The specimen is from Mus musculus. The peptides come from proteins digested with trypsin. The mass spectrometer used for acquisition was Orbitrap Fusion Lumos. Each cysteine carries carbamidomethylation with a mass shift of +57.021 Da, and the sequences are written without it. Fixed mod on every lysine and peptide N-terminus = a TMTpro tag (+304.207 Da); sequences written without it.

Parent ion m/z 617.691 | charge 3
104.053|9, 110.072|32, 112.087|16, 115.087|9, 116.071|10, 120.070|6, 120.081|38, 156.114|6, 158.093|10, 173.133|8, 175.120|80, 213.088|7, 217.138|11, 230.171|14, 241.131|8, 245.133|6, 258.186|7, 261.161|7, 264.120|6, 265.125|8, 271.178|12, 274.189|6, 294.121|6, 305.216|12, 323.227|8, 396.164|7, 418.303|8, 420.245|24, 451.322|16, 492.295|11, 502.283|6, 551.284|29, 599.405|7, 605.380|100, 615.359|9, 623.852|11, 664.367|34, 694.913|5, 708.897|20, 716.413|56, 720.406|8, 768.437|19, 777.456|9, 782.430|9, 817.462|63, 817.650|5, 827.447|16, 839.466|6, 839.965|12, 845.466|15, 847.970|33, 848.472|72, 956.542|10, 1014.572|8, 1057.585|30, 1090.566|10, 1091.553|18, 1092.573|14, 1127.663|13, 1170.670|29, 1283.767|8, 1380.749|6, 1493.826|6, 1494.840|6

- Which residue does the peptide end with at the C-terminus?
  Arginine, symbol R.

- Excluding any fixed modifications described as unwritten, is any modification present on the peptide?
  None to report.

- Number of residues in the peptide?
  Residues: 13.

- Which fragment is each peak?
  - 104.053: imm M
- 112.087: imm R-17
- 120.081: imm F
- 158.093: y1-17
- 175.120: y1
- 213.088: internal PD
- 217.138: internal MI-28
- 245.133: internal MI
- 261.161: internal FL
- 271.178: y2-17
- 305.216: whole tag
- 420.245: b1
- 492.295: y4
- 551.284: b2
- 605.380: y5
- 623.852: b8^2+
- 664.367: b3
- 708.897: b10^2+
- 716.413: y12^2+
- 720.406: y6
- 777.456: b4
- 782.430: b11^2+
- 817.462: y7
- 956.542: y8-17
- 1057.585: y9-17
- 1170.670: y10-17
- 1283.767: y11-17

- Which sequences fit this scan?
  {"DMIITRPDIGFLR": 0.99}

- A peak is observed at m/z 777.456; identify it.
  That peak, m/z 777.456, is b4: the first 4 residues (DMII), charge 1+.

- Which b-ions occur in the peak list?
  b1, b2, b3, b4, b8, b10 and b11.

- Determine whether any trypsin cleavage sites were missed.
  None present.

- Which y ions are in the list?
  y1, y4, y5, y6, y7 and y12.